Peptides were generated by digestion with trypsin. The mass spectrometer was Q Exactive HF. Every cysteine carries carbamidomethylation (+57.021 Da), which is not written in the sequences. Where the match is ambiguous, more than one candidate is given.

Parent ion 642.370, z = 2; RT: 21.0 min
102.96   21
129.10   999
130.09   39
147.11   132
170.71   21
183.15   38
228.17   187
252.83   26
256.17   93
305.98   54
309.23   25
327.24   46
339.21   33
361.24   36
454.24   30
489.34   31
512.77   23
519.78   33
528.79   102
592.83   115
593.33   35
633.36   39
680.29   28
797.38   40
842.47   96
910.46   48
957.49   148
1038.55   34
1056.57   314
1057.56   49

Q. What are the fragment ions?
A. y1-H2O+ (129.10); y1-NH3+ (130.09); y1+ (147.11); b2+ (228.17); b3-H2O+ (309.23); b3+ (327.24); y3+ (361.24); y4+ (489.34); b9++ (512.77); y9-H2O++ (519.78); y9++ (528.79); y10++ (592.83); p-H2O++ (633.36); y7+ (842.47); y8+ (957.49); y9-H2O+ (1038.55); y9+ (1056.57)

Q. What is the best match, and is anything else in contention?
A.
- VKVDESHKTIK	0.99

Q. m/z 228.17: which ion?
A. The ion b2+ gives the peak at m/z 228.17; it corresponds to the first 2 residues (VK), charge 1+.

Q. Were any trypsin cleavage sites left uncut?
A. 2 (after K2 and K8).